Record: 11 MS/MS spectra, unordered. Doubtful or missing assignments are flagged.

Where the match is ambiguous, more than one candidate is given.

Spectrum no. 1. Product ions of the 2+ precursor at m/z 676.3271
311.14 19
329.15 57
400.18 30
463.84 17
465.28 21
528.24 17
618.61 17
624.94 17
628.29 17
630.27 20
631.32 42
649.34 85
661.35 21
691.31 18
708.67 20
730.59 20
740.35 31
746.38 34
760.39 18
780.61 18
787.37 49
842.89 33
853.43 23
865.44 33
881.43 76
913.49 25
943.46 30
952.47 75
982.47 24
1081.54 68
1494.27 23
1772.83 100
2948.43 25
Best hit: [+27.9949]-GVSGAAGYIADNTK (confidence 35%)
Peak assignments: b4-H2O+ = 311.14, b4+ = 329.15, b5+ = 400.18, b7+ = 528.24, y6+ = 661.35, b8+ = 691.31, y8+ = 881.43, y9+ = 952.47

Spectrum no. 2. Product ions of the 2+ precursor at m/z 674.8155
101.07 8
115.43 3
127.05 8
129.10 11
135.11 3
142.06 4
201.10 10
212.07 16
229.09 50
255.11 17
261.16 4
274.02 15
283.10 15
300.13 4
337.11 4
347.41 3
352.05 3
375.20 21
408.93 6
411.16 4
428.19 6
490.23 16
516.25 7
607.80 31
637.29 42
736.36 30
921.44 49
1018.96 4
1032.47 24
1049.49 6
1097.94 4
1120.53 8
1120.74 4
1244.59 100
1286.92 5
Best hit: [+57.0215]-NGAQGQVFDGGNK (confidence 35%)
Peak assignments: imm. Q = 101.07, y1-H2O+ = 129.10, a2+ = 201.10, b2-NH3+ = 212.07, b2+ = 229.09, y2+ = 261.16, b3-NH3+ = 283.10, b3+ = 300.13, y4+ = 375.20, b4-NH3+ = 411.16, b4+ = 428.19, y5+ = 490.23, y10-H2O++ = 516.25, y6+ = 637.29, y7+ = 736.36, y9+ = 921.44, y10-NH3+ = 1032.47, y10+ = 1049.49, y11+ = 1120.53

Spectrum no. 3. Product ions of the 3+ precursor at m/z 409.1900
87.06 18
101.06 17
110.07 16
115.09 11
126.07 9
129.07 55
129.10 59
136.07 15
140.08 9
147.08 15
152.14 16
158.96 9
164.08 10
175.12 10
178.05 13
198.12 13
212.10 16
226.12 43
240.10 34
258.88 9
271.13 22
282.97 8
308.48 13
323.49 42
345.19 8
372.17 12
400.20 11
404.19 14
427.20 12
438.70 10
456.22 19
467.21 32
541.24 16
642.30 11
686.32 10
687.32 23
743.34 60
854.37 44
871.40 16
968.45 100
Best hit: EQPQTTHGD[+57.0215]R (confidence 70%)
Peak assignments: imm. H = 110.07, y1+ = 175.12, internal-QP-CO = 198.12, internal-QP = 226.12, b2-H2O+ = 240.10, y4++ = 271.13, y8+++ = 323.49, y6++ = 372.17, y3+ = 404.19, y7-H2O++ = 427.20, y4+ = 541.24, y5+ = 642.30, y6+ = 743.34, y7-NH3+ = 854.37, y7+ = 871.40, y8+ = 968.45

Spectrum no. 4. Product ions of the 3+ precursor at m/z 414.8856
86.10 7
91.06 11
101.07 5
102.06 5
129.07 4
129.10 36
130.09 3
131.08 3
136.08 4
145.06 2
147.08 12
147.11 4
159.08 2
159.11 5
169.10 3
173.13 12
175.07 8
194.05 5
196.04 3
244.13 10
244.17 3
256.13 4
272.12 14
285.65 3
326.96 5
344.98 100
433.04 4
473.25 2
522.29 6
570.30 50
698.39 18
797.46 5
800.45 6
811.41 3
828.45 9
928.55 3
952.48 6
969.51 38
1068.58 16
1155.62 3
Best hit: SSVD[+57.0215]VKPGSGPR (confidence 90%)
Peak assignments: a2+ = 147.08, b2+ = 175.07, b3-H2O+ = 256.13, y6++ = 285.65, y5+ = 473.25, y6+ = 570.30, y7+ = 698.39, y8+ = 797.46, y9-NH3+ = 952.48, y9+ = 969.51, y10+ = 1068.58, y11+ = 1155.62

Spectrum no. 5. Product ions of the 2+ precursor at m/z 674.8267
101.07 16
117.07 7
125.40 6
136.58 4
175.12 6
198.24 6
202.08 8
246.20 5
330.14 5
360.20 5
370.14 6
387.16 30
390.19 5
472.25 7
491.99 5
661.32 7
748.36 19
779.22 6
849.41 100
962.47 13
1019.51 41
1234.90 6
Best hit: [+57.0215]-SGQGITSTEAANR (confidence 70%)
Peak assignments: imm. Q = 101.07, a1+ = 117.07, y1+ = 175.12, b2+ = 202.08, b3+ = 330.14, y3+ = 360.20, b4-NH3+ = 370.14, b4+ = 387.16, y6+ = 661.32, y7+ = 748.36, y8+ = 849.41, y10+ = 1019.51

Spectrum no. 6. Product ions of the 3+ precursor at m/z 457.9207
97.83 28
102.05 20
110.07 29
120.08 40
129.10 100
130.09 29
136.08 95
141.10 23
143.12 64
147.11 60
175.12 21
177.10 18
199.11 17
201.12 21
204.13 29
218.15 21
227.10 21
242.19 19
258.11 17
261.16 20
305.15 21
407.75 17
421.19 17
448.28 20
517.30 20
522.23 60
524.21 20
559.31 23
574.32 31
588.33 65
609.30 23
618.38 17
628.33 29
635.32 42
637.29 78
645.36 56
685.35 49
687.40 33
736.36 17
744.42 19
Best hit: KATTPE[+57.0215]VAADLAK (confidence 20%); [+57.0215]-KATTPEVAADLAK (confidence 10%); KATTPEVAAD[+57.0215]LAK (confidence 5%)
Too few site-determining ions to place the modification firmly.
Peak assignments for the first candidate: y1-H2O+ = 129.10, y1-NH3+ = 130.09, y1+ = 147.11, y2-NH3+ = 201.12, y2+ = 218.15, internal-AAD = 258.11, y5+ = 517.30, y6+ = 588.33, b6+ = 685.35, y7+ = 687.40

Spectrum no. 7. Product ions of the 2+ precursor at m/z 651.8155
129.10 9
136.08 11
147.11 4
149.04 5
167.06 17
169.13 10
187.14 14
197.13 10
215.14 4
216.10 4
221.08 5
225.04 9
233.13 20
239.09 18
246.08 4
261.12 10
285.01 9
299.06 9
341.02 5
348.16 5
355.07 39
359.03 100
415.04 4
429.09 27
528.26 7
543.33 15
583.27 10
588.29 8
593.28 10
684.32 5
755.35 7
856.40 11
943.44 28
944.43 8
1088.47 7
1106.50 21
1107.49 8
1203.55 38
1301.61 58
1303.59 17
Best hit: VPYSTATGYTS[+27.9949]K (confidence 65%); VPYSTATGYT[+27.9949]SK (confidence 20%)
Too few site-determining ions to place the modification firmly.
Peak assignments for the first candidate: y1-H2O+ = 129.10, imm. Y = 136.08, y1+ = 147.11, a2+ = 169.13, b2+ = 197.13, internal-PYS = 348.16, y5+ = 583.27, y11-H2O++ = 593.28, y6+ = 684.32, y7+ = 755.35, y8+ = 856.40, y9+ = 943.44, y10+ = 1106.50, y11+ = 1203.55

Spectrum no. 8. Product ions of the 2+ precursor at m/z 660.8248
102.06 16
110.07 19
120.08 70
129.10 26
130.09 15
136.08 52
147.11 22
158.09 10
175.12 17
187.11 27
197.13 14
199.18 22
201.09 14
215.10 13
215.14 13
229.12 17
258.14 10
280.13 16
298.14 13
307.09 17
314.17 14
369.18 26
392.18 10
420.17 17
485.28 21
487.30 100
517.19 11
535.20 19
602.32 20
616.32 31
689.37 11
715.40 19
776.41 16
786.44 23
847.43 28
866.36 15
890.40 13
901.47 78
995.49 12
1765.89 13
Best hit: [+27.9949]-DYIDALDPSKR (confidence 85%)
Peak assignments: imm. Y = 136.08, y1-NH3+ = 158.09, y1+ = 175.12, internal-ID = 229.12, b2+ = 307.09, a3+ = 392.18, b3+ = 420.17, y4+ = 487.30, b4-H2O+ = 517.19, b4+ = 535.20, y5+ = 602.32, y6+ = 715.40, y7+ = 786.44, y8+ = 901.47

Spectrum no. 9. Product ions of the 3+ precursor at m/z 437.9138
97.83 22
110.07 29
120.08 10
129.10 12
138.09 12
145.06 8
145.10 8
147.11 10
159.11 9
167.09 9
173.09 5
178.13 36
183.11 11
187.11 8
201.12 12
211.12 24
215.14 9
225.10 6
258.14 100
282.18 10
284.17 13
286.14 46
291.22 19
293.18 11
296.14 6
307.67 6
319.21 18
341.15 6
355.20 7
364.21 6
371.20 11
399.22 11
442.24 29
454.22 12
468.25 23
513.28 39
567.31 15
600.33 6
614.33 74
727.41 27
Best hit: [+57.0215]-DLLSVLTAASHK (confidence 55%); D[+57.0215]LLSVLTAASHK (confidence 20%)
Too few site-determining ions to place the modification firmly.
Peak assignments for the first candidate: imm. H = 110.07, y1-H2O+ = 129.10, a1+ = 145.06, internal-TA-CO = 145.10, y1+ = 147.11, internal-SV-CO = 159.11, internal-TA = 173.09, internal-LS-H2O = 183.11, internal-SV = 187.11, internal-LS = 201.12, internal-LT = 215.14, internal-SH = 225.10, a2+ = 258.14, y2+ = 284.17, b2+ = 286.14, internal-ASH = 296.14, y6++ = 307.67, y7-H2O++ = 355.20, y7++ = 364.21, y3+ = 371.20, b3+ = 399.22, y4+ = 442.24, b4-H2O+ = 468.25, y5+ = 513.28, b5-H2O+ = 567.31, y6+ = 614.33, y7+ = 727.41

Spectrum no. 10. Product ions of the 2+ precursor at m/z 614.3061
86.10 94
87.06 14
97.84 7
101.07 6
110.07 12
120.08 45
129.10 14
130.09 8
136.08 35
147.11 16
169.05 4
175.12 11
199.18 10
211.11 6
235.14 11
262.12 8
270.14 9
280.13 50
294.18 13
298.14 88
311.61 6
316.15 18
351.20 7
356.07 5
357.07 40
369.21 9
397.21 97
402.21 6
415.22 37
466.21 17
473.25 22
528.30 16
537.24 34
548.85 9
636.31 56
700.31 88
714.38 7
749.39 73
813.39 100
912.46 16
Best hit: [+27.9949]-LSSVLYASM[+15.9949]GR (confidence 90%)
Peak assignments: imm. L/I = 86.10, imm. Y = 136.08, y1+ = 175.12, b2-H2O+ = 211.11, b3-H2O+ = 298.14, b3+ = 316.15, b4-H2O+ = 397.21, y4-CH4SO+ = 402.21, b4+ = 415.22, y4+ = 466.21, y5-CH4SO+ = 473.25, b5+ = 528.30, y5+ = 537.24, y6-CH4SO+ = 636.31, y6+ = 700.31, y7-CH4SO+ = 749.39, y7+ = 813.39, y8+ = 912.46

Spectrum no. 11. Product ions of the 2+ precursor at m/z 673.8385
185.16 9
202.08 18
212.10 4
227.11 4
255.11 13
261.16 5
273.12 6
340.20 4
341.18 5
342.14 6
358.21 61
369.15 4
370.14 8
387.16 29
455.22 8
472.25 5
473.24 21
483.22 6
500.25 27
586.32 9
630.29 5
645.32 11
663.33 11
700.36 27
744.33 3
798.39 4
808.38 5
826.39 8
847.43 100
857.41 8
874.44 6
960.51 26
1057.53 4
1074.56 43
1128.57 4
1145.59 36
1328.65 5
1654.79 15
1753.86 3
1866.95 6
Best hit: none found

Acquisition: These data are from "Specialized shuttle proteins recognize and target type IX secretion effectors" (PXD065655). Taxonomy: Flavobacterium johnsoniae. Protease: trypsin. The spectra were recorded on Q Exactive Plus. Charge deconvolution was applied to those fragments whose charge was readable.